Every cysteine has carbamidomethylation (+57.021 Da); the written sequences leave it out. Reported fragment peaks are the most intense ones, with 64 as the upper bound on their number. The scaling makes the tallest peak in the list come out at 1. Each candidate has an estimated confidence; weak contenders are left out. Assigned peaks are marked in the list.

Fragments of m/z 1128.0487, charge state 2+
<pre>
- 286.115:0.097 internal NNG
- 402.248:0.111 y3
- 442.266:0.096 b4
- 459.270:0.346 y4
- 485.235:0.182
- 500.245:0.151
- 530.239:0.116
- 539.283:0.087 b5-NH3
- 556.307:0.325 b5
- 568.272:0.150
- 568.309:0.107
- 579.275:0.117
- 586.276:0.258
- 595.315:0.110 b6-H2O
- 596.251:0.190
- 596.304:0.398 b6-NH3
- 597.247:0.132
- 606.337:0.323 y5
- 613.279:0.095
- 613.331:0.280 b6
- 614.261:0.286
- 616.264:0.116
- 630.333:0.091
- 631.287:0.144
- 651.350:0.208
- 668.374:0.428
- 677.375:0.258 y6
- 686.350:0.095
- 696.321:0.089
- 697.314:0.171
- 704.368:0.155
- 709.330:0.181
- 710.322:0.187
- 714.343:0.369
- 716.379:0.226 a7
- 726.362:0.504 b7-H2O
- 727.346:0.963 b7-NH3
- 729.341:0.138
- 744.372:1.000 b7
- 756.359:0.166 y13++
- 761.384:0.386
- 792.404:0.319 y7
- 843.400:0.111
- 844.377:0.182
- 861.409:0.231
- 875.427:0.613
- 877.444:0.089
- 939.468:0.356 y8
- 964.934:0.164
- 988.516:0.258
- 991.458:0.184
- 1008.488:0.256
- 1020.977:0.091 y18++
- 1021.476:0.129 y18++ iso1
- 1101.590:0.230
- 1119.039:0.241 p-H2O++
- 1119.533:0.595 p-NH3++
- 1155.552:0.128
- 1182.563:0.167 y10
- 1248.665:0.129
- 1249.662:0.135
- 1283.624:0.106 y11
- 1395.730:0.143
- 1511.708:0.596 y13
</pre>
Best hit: ITLNNGMPMTGWFDAFGLNR, 99%
Calculated monoisotopic mass: 2254.0663 Da; Mass error: +7.3 ppm; Cleavages seen: 13 of 19; Neutral mass: 2254.083 Da
Likely co-fragmented peptide: AVANETGAFFFLINGPEIMSK, 2+, precursor 1128.58. Ions: b5 485.235, y6 704.368, b8 714.343, y7 761.384, b9 861.409, y8 875.427, y9 988.516, b11 1155.552, y11 1248.665, y12 1395.730

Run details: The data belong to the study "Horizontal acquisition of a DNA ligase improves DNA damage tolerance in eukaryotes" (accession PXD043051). This sample is of Adineta vaga origin. Experimental condition: material: whole animal soluble protein extract. Digestion of the proteins employed trypsin. The instrument used was timsTOF Pro.